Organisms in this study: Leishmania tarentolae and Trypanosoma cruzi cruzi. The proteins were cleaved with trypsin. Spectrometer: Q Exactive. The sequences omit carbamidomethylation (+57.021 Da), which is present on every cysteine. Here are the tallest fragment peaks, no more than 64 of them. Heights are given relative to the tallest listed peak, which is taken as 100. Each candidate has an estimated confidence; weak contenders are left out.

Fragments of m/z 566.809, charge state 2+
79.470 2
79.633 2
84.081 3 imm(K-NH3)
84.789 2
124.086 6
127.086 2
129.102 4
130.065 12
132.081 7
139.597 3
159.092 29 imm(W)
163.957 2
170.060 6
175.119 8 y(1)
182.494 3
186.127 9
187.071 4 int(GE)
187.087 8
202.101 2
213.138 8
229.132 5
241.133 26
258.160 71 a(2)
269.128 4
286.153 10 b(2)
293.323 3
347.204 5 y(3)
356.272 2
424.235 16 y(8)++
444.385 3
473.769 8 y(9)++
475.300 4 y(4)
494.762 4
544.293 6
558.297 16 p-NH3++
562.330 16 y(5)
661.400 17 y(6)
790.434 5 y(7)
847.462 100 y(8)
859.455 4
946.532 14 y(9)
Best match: WVGEVSKATR (confidence 99%)
Modifications: none
Matched intensity: 71%
Bond coverage: 8 of 9
Observed mass: 1131.603 Da
Stretches of unproven order: A8-T9